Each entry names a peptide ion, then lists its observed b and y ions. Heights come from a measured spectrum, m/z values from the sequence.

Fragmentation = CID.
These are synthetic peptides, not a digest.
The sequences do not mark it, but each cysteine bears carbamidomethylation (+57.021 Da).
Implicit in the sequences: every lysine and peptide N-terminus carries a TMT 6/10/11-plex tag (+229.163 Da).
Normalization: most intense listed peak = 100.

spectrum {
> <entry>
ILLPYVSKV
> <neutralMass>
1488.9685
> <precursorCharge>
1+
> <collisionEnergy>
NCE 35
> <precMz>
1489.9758
456.338 / 11% [b2]
475.344 / 2% [y2]
562.376 / 12% [y3]
569.422 / 28% [b3]
661.445 / 8% [y4]
666.475 / 2% [b4]
824.508 / 2% [y5]
829.539 / 16% [b5]
921.561 / 100% [y6]
928.607 / 25% [b6]
1015.639 / 10% [b7]
1034.645 / 26% [y7]
1147.729 / 37% [y8]
1372.897 / 44% [b8]
}

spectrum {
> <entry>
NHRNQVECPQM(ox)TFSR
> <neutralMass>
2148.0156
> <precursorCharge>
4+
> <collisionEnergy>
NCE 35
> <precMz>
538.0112
175.119 / 1% [y1]
262.151 / 4% [y2]
329.155 / 4% [y5++]
369.867 / 5% [b7+++]
376.212 / 3% [b4++]
393.184 / 4% [y6++]
409.219 / 8% [y3]
423.210 / 26% [b8+++]
440.241 / 2% [b5++]
441.711 / 28% [y7++]
455.561 / 5% [b9+++]
481.272 / 3% [b2]
489.775 / 9% [b6++]
498.247 / 100% [b10+++]
510.267 / 33% [y4]
547.259 / 40% [b11+++]
554.296 / 18% [b7++]
580.942 / 7% [b12+++]
586.247 / 2% [y9++]
602.611 / 2% [y14+++]
629.965 / 2% [b13+++]
634.312 / 50% [b8++]
637.373 / 2% [b3]
657.302 / 27% [y5]
658.975 / 4% [b14+++]
682.838 / 2% [b9++]
699.811 / 1% [y11++]
746.867 / 10% [b10++]
785.361 / 1% [y6]
820.385 / 2% [b11++]
882.414 / 3% [y7]
}

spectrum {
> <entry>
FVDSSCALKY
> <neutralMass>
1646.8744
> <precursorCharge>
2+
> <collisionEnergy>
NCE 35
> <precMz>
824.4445
377.239 / 18% [b1]
476.307 / 13% [b2]
539.339 / 21% [y2]
591.334 / 100% [b3]
652.423 / 13% [y3]
678.366 / 8% [b4]
723.460 / 10% [y4]
733.908 / 82% [b9++]
765.398 / 5% [b5]
883.491 / 9% [y5]
925.429 / 8% [b6]
970.523 / 11% [y6]
996.466 / 13% [b7]
1057.555 / 95% [y7]
1109.550 / 17% [b8]
1172.582 / 26% [y8]
1271.650 / 18% [y9]
}

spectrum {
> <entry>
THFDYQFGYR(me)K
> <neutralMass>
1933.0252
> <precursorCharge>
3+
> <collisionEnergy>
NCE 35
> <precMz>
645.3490
273.700 / 1% [y2++]
331.218 / 7% [b1]
355.232 / 2% [y3++]
365.690 / 7% [b4++]
376.276 / 13% [y1]
383.742 / 1% [y4++]
447.221 / 5% [b5++]
457.276 / 3% [y5++]
468.277 / 6% [b2]
511.251 / 15% [b6++]
521.306 / 2% [y6++]
546.393 / 2% [y2]
584.785 / 5% [b7++]
602.837 / 73% [y7++]
613.296 / 100% [b8++]
615.345 / 16% [b3]
660.351 / 7% [y8++]
694.827 / 2% [b9++]
709.456 / 1% [y3]
730.372 / 42% [b4]
733.885 / 10% [y9++]
766.477 / 3% [y4]
779.886 / 5% [b10++]
802.415 / 29% [y10++]
893.435 / 4% [b5]
913.546 / 4% [y5]
1021.494 / 3% [b6]
1041.604 / 1% [y6]
1204.668 / 2% [y7]
1225.584 / 1% [b8]
}

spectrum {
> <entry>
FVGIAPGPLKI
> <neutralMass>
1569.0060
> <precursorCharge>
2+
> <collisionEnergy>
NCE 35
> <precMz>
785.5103
377.239 / 17% [b1]
427.289 / 2% [y6++]
462.808 / 1% [y7++]
476.307 / 14% [b2]
489.360 / 8% [y2]
533.328 / 27% [b3]
597.395 / 3% [y10++]
602.444 / 2% [y3]
646.413 / 40% [b4]
699.497 / 12% [y4]
717.450 / 68% [b5]
719.963 / 70% [b10++]
756.518 / 32% [y5]
814.502 / 1% [b6]
853.571 / 100% [y6]
871.524 / 5% [b7]
924.608 / 37% [y7]
1037.692 / 5% [y8]
1081.661 / 3% [b9]
1094.714 / 23% [y9]
1193.782 / 13% [y10]
}

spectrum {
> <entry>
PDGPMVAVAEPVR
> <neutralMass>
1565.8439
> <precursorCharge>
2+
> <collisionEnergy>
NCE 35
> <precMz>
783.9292
371.240 / 20% [y3]
442.250 / 83% [b2]
499.271 / 11% [b3]
500.283 / 4% [y4]
571.320 / 4% [y5]
670.388 / 3% [y6]
727.365 / 7% [b5]
741.425 / 9% [y7]
826.433 / 7% [b6]
840.494 / 3% [y8]
897.470 / 9% [b7]
996.539 / 9% [b8]
1067.576 / 9% [b9]
1068.587 / 14% [y10]
1125.609 / 100% [y11]
1196.618 / 32% [b10]
1240.635 / 4% [y12]
1293.671 / 1% [b11]
1392.740 / 6% [b12]
}

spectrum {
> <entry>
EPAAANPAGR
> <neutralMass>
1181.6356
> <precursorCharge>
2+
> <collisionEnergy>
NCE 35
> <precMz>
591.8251
175.119 / 1% [y1]
359.213 / 38% [b1]
400.230 / 5% [y4]
412.722 / 1% [y9++]
456.266 / 1% [b2]
514.273 / 2% [y5]
527.303 / 4% [b3]
585.310 / 2% [y6]
598.340 / 5% [b4]
656.347 / 4% [y7]
669.377 / 7% [b5]
727.385 / 3% [y8]
783.420 / 23% [b6]
824.437 / 100% [y9]
951.510 / 2% [b8]
1008.531 / 4% [b9]
}

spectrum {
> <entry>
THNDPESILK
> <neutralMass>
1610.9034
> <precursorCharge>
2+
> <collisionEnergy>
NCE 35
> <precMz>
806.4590
331.218 / 4% [b1]
376.276 / 22% [y1]
462.225 / 1% [b6++]
468.277 / 4% [b2]
489.360 / 10% [y2]
505.741 / 2% [b7++]
582.320 / 6% [b3]
602.444 / 4% [y3]
618.825 / 2% [b9++]
641.354 / 4% [y9++]
689.476 / 11% [y4]
697.347 / 100% [b4]
794.399 / 3% [b5]
818.518 / 1% [y5]
915.571 / 91% [y6]
923.442 / 6% [b6]
1010.474 / 2% [b7]
1030.598 / 6% [y7]
1123.558 / 4% [b8]
1144.641 / 2% [y8]
1236.642 / 7% [b9]
1281.700 / 4% [y9]
}

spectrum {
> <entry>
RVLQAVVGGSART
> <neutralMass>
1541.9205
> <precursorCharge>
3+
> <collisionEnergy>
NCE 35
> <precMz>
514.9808
193.639 / 3% [b1++]
243.174 / 3% [b2++]
276.167 / 1% [y2]
299.716 / 8% [b3++]
324.177 / 3% [y7++]
347.204 / 2% [y3]
363.745 / 26% [b4++]
373.711 / 1% [y8++]
386.271 / 14% [b1]
399.263 / 60% [b5++]
434.236 / 30% [y4]
448.798 / 78% [b6++]
473.259 / 3% [y10++]
485.340 / 9% [b2]
491.257 / 21% [y5]
498.332 / 44% [b7++]
526.843 / 16% [b8++]
529.801 / 3% [y11++]
548.279 / 100% [y6]
555.353 / 19% [b9++]
598.424 / 24% [b3]
598.869 / 16% [b10++]
634.388 / 28% [b11++]
647.347 / 80% [y7]
712.438 / 1% [b12++]
726.482 / 7% [b4]
746.416 / 18% [y8]
797.519 / 18% [b5]
817.453 / 10% [y9]
896.588 / 14% [b6]
945.511 / 2% [y10]
995.656 / 1% [b7]
1058.595 / 1% [y11]
}

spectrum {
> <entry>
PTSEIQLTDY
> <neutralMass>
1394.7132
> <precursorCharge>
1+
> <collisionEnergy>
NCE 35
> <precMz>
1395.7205
428.271 / 2% [b2]
515.303 / 4% [b3]
644.345 / 28% [b4]
757.429 / 28% [b5]
885.488 / 57% [b6]
998.572 / 48% [b7]
1099.620 / 28% [b8]
1214.647 / 100% [b9]
}

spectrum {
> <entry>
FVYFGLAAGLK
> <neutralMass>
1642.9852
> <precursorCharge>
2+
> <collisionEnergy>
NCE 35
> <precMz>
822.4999
344.731 / 2% [y5++]
376.276 / 72% [y1]
377.239 / 72% [b1]
429.784 / 2% [y7++]
476.307 / 75% [b2]
489.360 / 24% [y2]
546.381 / 74% [y3]
584.850 / 3% [y9++]
617.418 / 70% [y4]
634.384 / 21% [y10++]
639.370 / 86% [b3]
688.456 / 87% [y5]
786.439 / 84% [b4]
801.540 / 37% [y6]
843.460 / 48% [b5]
858.561 / 100% [y7]
956.544 / 65% [b6]
1005.629 / 84% [y8]
1027.581 / 72% [b7]
1098.619 / 49% [b8]
1155.640 / 45% [b9]
1168.693 / 91% [y9]
1267.761 / 49% [y10]
1268.724 / 57% [b10]
}